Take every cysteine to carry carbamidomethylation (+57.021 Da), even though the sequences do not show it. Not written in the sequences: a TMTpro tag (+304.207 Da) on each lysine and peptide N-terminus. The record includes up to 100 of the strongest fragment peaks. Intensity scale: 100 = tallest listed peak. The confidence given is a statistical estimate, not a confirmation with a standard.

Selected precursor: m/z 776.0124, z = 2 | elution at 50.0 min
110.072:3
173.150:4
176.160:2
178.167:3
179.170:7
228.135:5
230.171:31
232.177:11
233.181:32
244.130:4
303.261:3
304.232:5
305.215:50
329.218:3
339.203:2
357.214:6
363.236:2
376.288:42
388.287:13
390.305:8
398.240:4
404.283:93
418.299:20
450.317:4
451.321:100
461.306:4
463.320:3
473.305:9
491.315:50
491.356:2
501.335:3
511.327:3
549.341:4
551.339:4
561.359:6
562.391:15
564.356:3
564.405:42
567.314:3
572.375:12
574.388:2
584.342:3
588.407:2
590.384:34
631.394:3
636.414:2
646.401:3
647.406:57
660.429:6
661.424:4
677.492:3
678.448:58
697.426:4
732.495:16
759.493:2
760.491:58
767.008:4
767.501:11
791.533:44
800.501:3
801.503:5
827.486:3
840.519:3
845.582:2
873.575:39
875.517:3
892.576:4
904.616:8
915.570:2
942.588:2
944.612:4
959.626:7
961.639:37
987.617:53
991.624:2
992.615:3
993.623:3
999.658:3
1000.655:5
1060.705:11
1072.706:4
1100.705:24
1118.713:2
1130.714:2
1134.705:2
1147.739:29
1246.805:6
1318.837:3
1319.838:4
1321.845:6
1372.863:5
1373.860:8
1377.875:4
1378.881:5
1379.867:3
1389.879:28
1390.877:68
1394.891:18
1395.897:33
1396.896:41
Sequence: VSVGILNIK
Conf.: confident
Runners-up: none
Explained intensity: 66%
Cleavages seen: 8 of 8
From protein: Centrosomal protein of 76 kDa (CEP76, Q8TAP6)
Protein positions: 241-249
Precursor neutral mass: 1550.010 Da
Residues the ladder does not order: none
Fragment ions: 451.321 [y1] | 404.283 [b1] | 760.491 [b5] | 678.448 [y3] | 647.406 [b4] | 987.617 [b7] | 305.215 [cleaved tag] | 491.315 [b2] | 791.533 [y4] | 376.288 [a1] | 564.405 [y2] | 873.575 [b6] | 961.639 [y6] | 590.384 [b3] | 1147.739 [y8] | 1100.705 [b8] | 732.495 [a5] | 562.391 [a3] | 572.375 [b3-H2O] | 1060.705 [y7] | 767.501 [precursor-NH3 2+] | 473.305 [b2-H2O] | 904.616 [y5] | 959.626 [a7] | 357.214 [int. SVGI] | 228.135 [int. LN] | 244.130 [int. SVG] | 398.240 [int. GILN] | 1072.706 [a8] | 661.424 [y3-NH3] | 944.612 [y6-NH3] | 767.008 [precursor-H2O 2+] | 463.320 [a2] | 1130.714 [y8-NH3] | 845.582 [a6]

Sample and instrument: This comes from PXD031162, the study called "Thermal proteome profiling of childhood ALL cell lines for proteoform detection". The sample was taken from Homo sapiens. The sample: material: cells; health: childhood B cell precursor acute lymphoblastic leukemia; extract: soluble protein after heat treatment; fraction: 56. Digested with trypsin. For these measurements the instrument was Q Exactive HF and fragmentation was done by HCD.